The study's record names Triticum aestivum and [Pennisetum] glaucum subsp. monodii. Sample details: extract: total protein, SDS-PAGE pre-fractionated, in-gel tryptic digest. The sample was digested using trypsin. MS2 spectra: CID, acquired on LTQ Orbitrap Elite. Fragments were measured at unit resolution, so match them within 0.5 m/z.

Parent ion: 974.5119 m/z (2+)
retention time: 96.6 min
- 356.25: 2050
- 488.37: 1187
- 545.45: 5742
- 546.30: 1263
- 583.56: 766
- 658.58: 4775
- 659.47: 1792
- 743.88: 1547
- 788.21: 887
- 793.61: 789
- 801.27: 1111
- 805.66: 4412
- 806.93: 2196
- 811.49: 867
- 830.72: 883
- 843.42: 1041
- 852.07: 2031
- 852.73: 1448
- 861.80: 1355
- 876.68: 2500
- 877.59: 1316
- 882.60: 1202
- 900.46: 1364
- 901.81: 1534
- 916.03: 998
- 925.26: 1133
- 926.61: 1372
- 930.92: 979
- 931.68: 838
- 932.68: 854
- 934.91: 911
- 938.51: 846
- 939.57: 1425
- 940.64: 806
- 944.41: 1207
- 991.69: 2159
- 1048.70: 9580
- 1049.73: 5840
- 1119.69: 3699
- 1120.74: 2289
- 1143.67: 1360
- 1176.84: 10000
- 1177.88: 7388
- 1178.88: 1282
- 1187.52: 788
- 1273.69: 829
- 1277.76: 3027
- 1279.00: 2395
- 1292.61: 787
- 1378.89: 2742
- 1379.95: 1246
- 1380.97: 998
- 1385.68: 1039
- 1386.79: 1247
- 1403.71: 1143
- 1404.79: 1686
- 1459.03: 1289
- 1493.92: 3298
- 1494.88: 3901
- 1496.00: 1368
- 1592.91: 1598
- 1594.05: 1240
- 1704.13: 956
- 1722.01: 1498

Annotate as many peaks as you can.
[(488.37, "y_4"), (545.45, "y_5"), (658.58, "y_6"), (805.66, "y_7"), (876.68, "y_8"), (991.69, "y_9"), (1048.70, "y_10"), (1119.69, "y_11"), (1176.84, "y_12"), (1277.76, "y_13"), (1378.89, "y_14"), (1493.92, "y_15"), (1592.91, "y_16"), (925.26, "y_18^2"), (356.25, "b_3"), (900.46, "b_9"), (1143.67, "b_12"), (1403.71, "b_14"), (788.21, "y_16-18^2"), (852.07, "y_17-18^2"), (811.49, "b_8-18"), (882.60, "b_9-18"), (939.57, "b_10-18"), (1273.69, "b_13-17"), (1386.79, "b_14-17"), (546.30, "y_5 M+1"), (659.47, "y_6 M+1"), (877.59, "y_8 M+1"), (940.64, "b_10-18 M+1"), (1049.73, "y_10 M+1"), (1120.74, "y_11 M+1"), (1177.88, "y_12 M+1"), (1379.95, "y_14 M+1"), (1594.05, "y_16 M+1")]

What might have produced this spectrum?
* VQQVDTTGAGDAFIGSLLR (99%)

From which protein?
fructokinase (LOC123071743, A0A9R1FNJ6, Triticum aestivum), residues 253 to 271; the same sequence is also encoded elsewhere (other genes: 2).

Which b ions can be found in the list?
b3, b9, b12 and b14.